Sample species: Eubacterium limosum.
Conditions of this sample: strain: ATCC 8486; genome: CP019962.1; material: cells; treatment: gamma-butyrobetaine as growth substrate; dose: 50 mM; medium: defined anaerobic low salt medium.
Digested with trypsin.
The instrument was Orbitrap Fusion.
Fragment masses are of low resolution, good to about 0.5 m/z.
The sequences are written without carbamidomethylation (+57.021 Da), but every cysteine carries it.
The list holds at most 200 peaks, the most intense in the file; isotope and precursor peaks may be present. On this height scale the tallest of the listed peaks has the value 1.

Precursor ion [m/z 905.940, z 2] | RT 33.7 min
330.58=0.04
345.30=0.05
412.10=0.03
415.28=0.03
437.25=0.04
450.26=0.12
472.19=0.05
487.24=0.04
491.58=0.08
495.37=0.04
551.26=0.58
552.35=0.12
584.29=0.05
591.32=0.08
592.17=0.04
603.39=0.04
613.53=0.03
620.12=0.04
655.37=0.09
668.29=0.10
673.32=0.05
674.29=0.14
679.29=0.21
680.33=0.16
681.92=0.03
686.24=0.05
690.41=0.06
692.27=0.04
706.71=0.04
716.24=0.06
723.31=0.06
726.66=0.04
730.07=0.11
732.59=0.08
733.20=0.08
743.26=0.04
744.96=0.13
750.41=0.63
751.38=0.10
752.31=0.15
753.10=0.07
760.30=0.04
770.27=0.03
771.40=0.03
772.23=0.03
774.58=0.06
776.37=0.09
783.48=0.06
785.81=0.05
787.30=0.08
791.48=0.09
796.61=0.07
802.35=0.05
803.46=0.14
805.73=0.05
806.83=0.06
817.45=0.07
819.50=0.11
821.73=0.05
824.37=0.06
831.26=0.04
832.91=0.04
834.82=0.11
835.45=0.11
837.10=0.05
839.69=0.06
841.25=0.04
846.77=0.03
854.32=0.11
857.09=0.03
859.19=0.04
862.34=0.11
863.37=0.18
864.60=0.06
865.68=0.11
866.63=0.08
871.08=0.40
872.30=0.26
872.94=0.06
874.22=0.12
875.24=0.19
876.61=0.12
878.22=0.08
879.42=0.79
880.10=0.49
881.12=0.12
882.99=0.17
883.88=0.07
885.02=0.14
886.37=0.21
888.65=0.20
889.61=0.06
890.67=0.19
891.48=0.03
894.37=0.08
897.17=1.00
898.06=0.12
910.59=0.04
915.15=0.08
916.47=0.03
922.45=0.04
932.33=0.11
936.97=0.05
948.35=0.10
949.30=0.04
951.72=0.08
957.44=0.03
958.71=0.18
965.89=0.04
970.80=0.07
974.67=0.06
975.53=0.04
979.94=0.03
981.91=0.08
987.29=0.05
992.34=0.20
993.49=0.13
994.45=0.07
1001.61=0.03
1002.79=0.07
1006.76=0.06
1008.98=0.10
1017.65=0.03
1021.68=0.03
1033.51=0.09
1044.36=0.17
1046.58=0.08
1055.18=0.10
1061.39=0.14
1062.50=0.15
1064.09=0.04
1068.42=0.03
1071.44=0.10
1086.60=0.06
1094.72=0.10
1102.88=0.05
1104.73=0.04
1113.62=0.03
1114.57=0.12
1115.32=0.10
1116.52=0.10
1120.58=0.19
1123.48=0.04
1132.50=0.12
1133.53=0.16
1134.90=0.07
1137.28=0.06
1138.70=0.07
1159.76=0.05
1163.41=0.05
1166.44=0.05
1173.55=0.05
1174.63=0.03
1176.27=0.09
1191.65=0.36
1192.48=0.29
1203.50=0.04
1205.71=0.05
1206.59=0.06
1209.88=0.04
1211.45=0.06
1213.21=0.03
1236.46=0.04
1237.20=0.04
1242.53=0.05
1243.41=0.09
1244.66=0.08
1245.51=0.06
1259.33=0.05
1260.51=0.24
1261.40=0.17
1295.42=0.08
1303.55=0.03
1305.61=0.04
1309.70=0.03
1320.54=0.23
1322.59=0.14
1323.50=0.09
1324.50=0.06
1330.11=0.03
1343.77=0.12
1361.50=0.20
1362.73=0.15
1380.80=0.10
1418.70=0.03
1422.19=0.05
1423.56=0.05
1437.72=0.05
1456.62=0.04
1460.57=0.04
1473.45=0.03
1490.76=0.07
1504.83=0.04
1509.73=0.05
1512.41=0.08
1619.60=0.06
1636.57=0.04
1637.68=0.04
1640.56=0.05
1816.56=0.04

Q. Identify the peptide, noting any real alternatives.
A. AGFNTEAQELAQTFQR
Estimated confidence: firm, 99%

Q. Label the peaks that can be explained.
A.
y3 450.26
y4 551.26
y4 isotope 552.35
b6 620.12
b7-H2O 673.32
b7-NH3 674.29
y5 679.29
y6 750.41
y6 isotope 751.38
b8-NH3 802.35
y7 863.37
precursor-H2O++ 897.17
b9 948.35
b9 isotope 949.30
y8 992.34
y8 isotope 993.49
b10-NH3 1044.36
b10 1061.39
b11-H2O 1114.57
y9 1120.58
b11 1132.50
y10-H2O 1173.55
y10 1191.65
y10 isotope 1192.48
b12-H2O 1242.53
b12-NH3 1243.41
b12 1260.51
b12 isotope 1261.40
y11-NH3 1303.55
y11 1320.54
b13 1361.50
b15-NH3 1619.60
b15 1636.57
b15 isotope 1637.68

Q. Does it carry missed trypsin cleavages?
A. No.

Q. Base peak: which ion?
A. Ion: precursor-H2O++. m/z: 897.17. Corresponds to the whole peptide after loss of water.

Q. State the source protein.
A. Phosphoribosylformylglycinamidine synthase (B2M23_13550, A0AAC9QVH2), residues 11 to 26; it is shared, with other genes numbering 2.